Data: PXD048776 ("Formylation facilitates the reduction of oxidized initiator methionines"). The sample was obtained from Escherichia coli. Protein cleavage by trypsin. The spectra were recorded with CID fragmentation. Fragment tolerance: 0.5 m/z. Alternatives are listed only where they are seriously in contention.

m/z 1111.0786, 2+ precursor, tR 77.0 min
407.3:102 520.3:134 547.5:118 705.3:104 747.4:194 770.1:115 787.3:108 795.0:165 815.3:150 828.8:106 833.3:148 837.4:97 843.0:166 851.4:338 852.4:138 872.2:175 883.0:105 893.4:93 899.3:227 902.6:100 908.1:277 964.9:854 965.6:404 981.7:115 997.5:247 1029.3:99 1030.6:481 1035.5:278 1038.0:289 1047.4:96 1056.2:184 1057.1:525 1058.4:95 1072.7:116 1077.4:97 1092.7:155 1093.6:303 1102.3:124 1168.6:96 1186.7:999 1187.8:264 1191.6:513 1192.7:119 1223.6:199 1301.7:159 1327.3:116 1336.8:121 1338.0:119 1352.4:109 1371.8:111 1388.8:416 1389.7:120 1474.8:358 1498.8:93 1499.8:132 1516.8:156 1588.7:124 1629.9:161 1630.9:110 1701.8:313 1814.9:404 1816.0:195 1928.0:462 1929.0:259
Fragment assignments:
  407.3 y3+ +LFK
  520.3 y4+ +L
  747.4 y6+ +NI
  1030.6 y9+ +PGE
  1186.7 y10+ +R
  1301.7 y11+ +D
  1388.8 y12+ +S
  1516.8 y13+ +Q
  1629.9 y14+ +I
  872.2 y15++ +I
  705.3 b6+
  833.3 b7+ +Q
  1035.5 b9+ +SD
  1191.6 b10+ +R
  1474.8 b13+ +PGE
  1588.7 b14+ +N
  795.0 b14++
  1701.8 b15+ +I
  851.4 b15++
  1814.9 b16+ +L
  908.1 b16++
  1928.0 b17+ +L
  1038.0 b18++ +F
  1371.8 y12-NH3+
  1498.8 y13-H2O+
  1499.8 y13-NH3+
  902.6 b8-H2O+
  964.9 y17++ or b17++
  1102.3 parent-H2O++
  1187.8 y10+ M+1
  1192.7 b10+ M+1
  1389.7 y12+ M+1
  1630.9 y14+ M+1
  1816.0 b16+ M+1
Putative peptide: YEGEIIQSDRPGENILLFK
Confidence in the match: confident, 99%
Mods: none; Chemical formula: C100H157N25O32; Theoretical neutral mass: 2220.1426 Da; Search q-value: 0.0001; Organism: Escherichia coli; Measured neutral mass: 2220.143 Da; Order not fixed by the main ion series: Y1-E4, P11-E13